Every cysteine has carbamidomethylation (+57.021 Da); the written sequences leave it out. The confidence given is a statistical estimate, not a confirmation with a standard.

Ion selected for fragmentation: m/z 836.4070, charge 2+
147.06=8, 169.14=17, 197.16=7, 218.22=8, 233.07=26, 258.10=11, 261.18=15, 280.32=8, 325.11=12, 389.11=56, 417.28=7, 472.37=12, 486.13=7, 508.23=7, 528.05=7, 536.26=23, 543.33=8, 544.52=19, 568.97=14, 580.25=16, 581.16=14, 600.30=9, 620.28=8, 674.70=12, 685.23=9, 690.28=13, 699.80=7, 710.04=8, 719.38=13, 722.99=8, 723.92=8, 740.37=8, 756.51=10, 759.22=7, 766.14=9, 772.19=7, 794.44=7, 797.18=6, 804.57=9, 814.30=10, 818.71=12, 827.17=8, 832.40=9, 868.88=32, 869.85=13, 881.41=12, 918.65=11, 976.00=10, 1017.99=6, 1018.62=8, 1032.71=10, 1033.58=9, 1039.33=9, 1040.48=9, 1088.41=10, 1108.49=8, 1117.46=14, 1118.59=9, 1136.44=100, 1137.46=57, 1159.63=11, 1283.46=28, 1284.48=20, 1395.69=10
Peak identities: y1 = 147.06, y2 = 218.22, a2 = 233.07, b2 = 261.18, b3 = 389.11, a4 = 508.23, b4 = 536.26, y11 2+ = 568.97, y7 = 794.44, prec-H2O 2+ = 827.17, y8 = 881.41, y10 = 1039.33, y11 = 1136.44, y11 isotope = 1137.46, y12 = 1283.46, y12 isotope = 1284.48
First choice: M(+15.99)LQFPSASNVESFAK (0.99)
Modifications: oxidation on M1
Chemical formula: C74H114N18O24S
Explained intensity: 44%
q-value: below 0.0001
Source protein: Trk system potassium uptake protein TrkA (trkA, D6GSY3)
Protein's organism: Filifactor alocis
Measured neutral mass: 1670.799 Da

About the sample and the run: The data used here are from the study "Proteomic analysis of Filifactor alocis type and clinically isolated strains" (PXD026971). Species sampled: Filifactor alocis. Proteins were subjected to digestion with trypsin. Mass spectrometer Orbitrap Fusion, fragmentation HCD. Fragment tolerance: 0.5 m/z.